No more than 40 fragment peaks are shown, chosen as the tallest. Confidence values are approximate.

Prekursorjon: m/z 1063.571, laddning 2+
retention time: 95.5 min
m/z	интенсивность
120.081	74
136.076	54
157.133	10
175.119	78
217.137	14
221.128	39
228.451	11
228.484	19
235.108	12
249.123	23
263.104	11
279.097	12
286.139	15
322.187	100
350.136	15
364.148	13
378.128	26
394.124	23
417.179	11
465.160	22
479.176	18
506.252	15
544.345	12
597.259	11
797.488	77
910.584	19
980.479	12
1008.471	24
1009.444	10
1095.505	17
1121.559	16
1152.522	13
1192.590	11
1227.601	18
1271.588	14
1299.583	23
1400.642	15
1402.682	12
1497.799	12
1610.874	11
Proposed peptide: MLGDVLMDQNVLPGVGNIIK
Estimated probability: 0.90
Alternatives: n/a
Molecular formula: C93H160N24O28S2 | Theoretical neutral mass: 2125.1275 Da | Share of listed intensity explained: 16% | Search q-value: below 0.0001 | Protein: Endonuclease 8-like 3 (NEIL3, Q8TAT5) | Residues: 176-195 | Organism: Homo sapiens
Matched peaks:
mz,ion
544.345,y(5)
797.488,y(8)
910.584,y(9)
1497.799,y(14)
1610.874,y(15)
417.179,b(4)
217.137,a(2)

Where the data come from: Sample: Homo sapiens. The sample: strain: HEK-293T; material: nuclear extract; extract: mNeonGreen-Trap immunoprecipitation. Proteins were proteolysed with trypsin. Tandem mass spectra were obtained on Orbitrap Exploris 480 by means of HCD fragmentation.